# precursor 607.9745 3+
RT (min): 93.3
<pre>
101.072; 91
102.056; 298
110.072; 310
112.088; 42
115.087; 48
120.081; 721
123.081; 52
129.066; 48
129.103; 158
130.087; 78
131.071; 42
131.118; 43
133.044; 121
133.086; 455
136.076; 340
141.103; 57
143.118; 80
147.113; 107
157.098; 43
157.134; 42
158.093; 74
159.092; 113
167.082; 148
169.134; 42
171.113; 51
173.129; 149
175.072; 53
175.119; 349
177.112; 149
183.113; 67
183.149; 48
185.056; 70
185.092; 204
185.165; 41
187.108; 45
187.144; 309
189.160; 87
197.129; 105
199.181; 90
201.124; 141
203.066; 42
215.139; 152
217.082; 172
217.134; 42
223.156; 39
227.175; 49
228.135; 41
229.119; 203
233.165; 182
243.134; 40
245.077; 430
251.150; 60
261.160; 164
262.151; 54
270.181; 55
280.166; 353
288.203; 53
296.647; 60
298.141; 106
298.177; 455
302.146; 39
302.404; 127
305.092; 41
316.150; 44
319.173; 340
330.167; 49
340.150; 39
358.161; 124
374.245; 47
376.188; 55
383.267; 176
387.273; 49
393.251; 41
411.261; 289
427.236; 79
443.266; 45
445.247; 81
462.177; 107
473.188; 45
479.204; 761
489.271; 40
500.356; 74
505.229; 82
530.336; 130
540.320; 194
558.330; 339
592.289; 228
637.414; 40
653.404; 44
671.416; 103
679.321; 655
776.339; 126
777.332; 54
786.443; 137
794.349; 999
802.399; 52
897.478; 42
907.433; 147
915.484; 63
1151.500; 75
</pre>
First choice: PSIIFIDEIDSLC[Carbamidomethyl]GSR
Assignment confidence: confident, 99%
Lower-ranked matches: none found
Modified residues: carbamidomethylation on C13
Molecular formula: C79H128N20O27S
Theoretical neutral mass: 1820.8979 Da
Explained intensity: 74%
Source protein: Vacuolar protein sorting-associated protein 4B (VPS4B, O75351)
Location: 228-243
Organism: Homo sapiens
Precursor neutral mass: 1820.902 Da
Stretches of unproven order: P1-S2
Ion assignments: 175.119 = y1, 262.151 = y2, 319.173 = y3, 479.204 = y4, 592.289 = y5, 296.647 = y5^2, 679.321 = y6, 794.349 = y7, 907.433 = y8, 1151.500 = y10, 185.092 = b2, 298.177 = b3, 411.261 = b4, 558.330 = b5, 671.416 = b6, 786.443 = b7, 915.484 = b8, 158.093 = y1-NH3, 302.146 = y3-NH3, 462.177 = y4-NH3, 776.339 = y7-H2O, 167.082 = b2-H2O, 280.166 = b3-H2O, 393.251 = b4-H2O, 540.320 = b5-H2O, 653.404 = b6-H2O, 897.478 = b8-H2O, 157.098 = a2, 270.181 = a3, 383.267 = a4, 530.336 = a5, 173.129 = internal-SI-CO, 175.072 = internal-DS-CO, 183.113 = internal-SI-H2O, 185.056 = internal-DS-H2O, 199.181 = internal-II-CO, 201.124 = internal-SI, 203.066 = internal-DS, 215.139 = internal-EI-CO, 217.082 = internal-DE-CO, 227.175 = internal-II, 229.119 = internal-ID, 233.165 = internal-IF-CO, 243.134 = internal-EI, 245.077 = internal-DE, 261.160 = internal-IF, 298.141 = internal-IDS-H2O, 305.092 = internal-C[Carbamidomethyl]GS, 316.150 = internal-IDS, 340.150 = internal-IDE-H2O, 358.161 = internal-IDE, 374.245 = internal-IIF, 376.188 = internal-FID, 473.188 = internal-DEID, 489.271 = internal-IFID, 505.229 = internal-FIDE, 102.056 = immonium E, 112.088 = immonium R-NH3, 120.081 = immonium F, 133.044 = immonium C(cam)

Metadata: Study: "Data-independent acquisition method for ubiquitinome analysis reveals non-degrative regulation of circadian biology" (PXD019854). Species sampled: Homo sapiens. The sample: strain: U2OS; material: cells; treatment: MG132 (proteasome inhibitor); dose: 10 µM; time: 4 h; medium: DMEM with 10% fetal bovine serum; extract: diGly (K-ε-GG) antibody enrichment; fraction: pool P2. The digest was prepared with trypsin. For these measurements the instrument was Q Exactive and fragmentation was done by HCD.